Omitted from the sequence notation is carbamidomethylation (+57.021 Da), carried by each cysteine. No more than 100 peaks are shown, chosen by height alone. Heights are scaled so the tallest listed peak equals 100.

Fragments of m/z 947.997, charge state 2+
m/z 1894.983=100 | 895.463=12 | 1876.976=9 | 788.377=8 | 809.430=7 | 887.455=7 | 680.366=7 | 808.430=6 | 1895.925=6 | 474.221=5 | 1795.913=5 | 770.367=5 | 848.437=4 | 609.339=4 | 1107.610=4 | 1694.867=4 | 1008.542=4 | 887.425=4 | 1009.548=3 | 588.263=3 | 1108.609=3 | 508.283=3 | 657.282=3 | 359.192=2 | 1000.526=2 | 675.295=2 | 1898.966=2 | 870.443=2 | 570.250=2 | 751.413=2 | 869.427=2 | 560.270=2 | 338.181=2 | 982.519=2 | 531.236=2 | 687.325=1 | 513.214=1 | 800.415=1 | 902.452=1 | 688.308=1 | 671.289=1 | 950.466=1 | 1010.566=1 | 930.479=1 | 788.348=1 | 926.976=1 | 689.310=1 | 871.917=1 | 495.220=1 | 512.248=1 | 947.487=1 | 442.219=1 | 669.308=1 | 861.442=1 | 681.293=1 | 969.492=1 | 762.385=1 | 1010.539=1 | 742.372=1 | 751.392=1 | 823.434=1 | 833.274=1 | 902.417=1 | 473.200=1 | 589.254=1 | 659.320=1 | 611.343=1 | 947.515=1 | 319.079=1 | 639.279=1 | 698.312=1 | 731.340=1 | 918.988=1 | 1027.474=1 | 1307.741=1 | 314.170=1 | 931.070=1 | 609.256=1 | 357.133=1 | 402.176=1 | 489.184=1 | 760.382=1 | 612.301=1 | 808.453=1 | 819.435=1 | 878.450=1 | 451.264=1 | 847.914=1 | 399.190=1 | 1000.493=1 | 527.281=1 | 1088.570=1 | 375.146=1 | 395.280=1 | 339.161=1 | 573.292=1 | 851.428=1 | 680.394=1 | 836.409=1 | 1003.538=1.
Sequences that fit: {"VTGTDGGSLVLSGAATGLYR": "99%"}
Mods: none; Chemical formula: C81H135N23O29; Calculated monoisotopic mass: 1893.9796 Da; Cleavages seen: 18 of 19; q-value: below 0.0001; Measured neutral mass: 1893.979 Da
Fragment matches: 338.18 y2; 359.19 b4; 451.26 y3; 474.22 b5; 508.28 y4; 531.24 b6; 560.27 a7; 570.25 b7-H2O; 588.26 b7; 609.34 y5; 657.28 b8-H2O; 675.30 b8; 680.37 y6; 751.41 y7; 760.38 y16-NH3^2; 770.37 b9-H2O; 788.38 b9; 808.43 y8; 819.44 y17^2; 869.43 b10-H2O; 878.45 y9-NH3; 887.46 b10; 895.46 y9; 982.52 b11-H2O; 1000.53 b11; 1008.54 y10; 1009.55 y10 isotope; 1107.61 y11; 1108.61 y11 isotope; 1307.74 y13; 1694.87 y18; 1795.91 y19; 1894.98 parent

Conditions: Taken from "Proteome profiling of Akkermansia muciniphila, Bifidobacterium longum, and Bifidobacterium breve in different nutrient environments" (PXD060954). Sample species: Akkermansia muciniphila ATCC BAA-835. Recorded for this sample: strain: ATCC BAA-835; treatment: monoculture; medium: BHI base medium; material: cell pellet; time: 24 h. Protease: trypsin. Recorded on timsTOF Pro.